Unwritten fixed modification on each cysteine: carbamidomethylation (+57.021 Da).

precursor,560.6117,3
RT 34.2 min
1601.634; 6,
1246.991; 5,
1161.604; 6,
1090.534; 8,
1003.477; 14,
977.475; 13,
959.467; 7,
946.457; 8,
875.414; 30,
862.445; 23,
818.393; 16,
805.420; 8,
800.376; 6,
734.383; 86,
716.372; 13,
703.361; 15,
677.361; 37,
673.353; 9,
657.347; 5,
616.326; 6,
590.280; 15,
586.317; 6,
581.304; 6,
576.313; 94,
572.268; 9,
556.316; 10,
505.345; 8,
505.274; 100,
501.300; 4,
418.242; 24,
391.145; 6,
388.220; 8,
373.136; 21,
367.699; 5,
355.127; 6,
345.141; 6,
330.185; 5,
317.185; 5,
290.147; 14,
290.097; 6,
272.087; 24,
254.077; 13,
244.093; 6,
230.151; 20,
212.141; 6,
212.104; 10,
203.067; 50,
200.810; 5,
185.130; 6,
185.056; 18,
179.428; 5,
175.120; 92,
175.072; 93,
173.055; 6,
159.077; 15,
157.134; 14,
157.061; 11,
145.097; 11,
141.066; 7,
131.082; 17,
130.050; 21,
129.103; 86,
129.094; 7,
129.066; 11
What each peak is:
129.07  internal-GA
131.08  internal-GT-CO
141.07  internal-GT-H2O
157.13  internal-AL-CO
159.08  internal-GT
173.06  internal-DG
175.07  a2
175.12  y1
185.06  b2-H2O
185.13  internal-AL
203.07  b2
212.14  internal-TK-H2O
230.15  internal-TK
244.09  internal-DGA
272.09  b3-H2O
290.10  b3
290.15  y2
317.19  internal-STK
367.70  y7++
373.14  b4-H2O
388.22  internal-STKA
391.15  b4
418.24  y3
505.27  y4
572.27  b6-H2O
576.31  y5
581.30  y12++
590.28  b6
677.36  y6
703.36  b7
716.37  y7-H2O
734.38  y7
800.38  b8-H2O
805.42  y8
818.39  b8
862.45  y9
875.41  b9
946.46  b10
959.47  y10-H2O
977.48  y10
1003.48  b11
1161.60  y12
Candidate peptides:
  DSSTKALDGAGTASKDR | 0.99
Modifications: none
Elemental formula: C66H114N22O29
Calculated mass: 1678.8122 Da
Precursor mass error: +0.6 ppm
Cleavages seen: 15 of 16
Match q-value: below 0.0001
Source protein: Mitochondrial RNA binding complex 1 subunit (LtaPh_3327400, A0A640KWS6)
Position in protein: 451-467
Protein's organism: Leishmania tarentolae
Measured neutral mass: 1678.813 Da
Residues the ladder does not order: D1-S2

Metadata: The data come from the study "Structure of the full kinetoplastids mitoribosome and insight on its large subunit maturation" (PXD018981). Organisms in this study: Leishmania tarentolae and Trypanosoma cruzi cruzi. Proteins were subjected to digestion with trypsin. The peptides were measured on Q Exactive.